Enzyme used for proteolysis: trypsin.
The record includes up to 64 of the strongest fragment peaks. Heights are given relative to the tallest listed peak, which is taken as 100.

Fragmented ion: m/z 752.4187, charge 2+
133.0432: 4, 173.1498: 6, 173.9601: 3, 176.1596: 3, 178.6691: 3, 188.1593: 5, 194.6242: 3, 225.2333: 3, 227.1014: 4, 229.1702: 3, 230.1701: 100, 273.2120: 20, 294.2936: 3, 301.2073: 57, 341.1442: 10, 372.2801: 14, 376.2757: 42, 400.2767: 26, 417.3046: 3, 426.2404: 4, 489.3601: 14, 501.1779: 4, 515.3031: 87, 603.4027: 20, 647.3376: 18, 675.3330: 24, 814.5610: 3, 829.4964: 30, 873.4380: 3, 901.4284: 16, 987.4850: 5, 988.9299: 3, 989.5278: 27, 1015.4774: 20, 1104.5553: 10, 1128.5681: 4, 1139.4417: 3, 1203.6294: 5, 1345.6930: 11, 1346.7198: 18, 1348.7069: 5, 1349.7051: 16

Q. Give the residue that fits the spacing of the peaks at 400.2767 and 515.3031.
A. They sit 115.0264 apart, and that matches aspartate (D) (residue mass 115.0269).

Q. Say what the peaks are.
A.
y(1) +K[TMT6plex]	376.28
y(2) +I	489.36
y(3) +N	603.40
y(5) +PE	829.50
y(6) +C[Carbamidomethyl]	989.53
y(7) +D	1104.56
y(8) +V	1203.63
b(1) +[TMT6plex]-A	301.21
b(2) +V	400.28
b(3) +D	515.30
b(4) +C[Carbamidomethyl]	675.33
b(6) +PE	901.43
b(7) +N	1015.48
a(1)	273.21
a(2)	372.28
a(4)	647.34
a(6)	873.44
PE internal	227.10
PEN internal	341.14
C[Carbamidomethyl]PEN internal	501.18
immonium C(cam)	133.04
intact tag	230.17

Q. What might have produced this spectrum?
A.
* [TMT6plex]-AVDC[Carbamidomethyl]PENIK[TMT6plex] | high, 99%

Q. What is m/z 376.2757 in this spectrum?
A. At m/z 376.2757: y(1), corresponding to the last residue (K), charge 1+.

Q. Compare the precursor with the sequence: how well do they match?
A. From the calculated m/z, 752.4157, an error of +4.0 ppm follows.

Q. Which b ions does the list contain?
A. b1, b2, b3, b4, b6 and b7.

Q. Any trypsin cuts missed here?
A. Zero.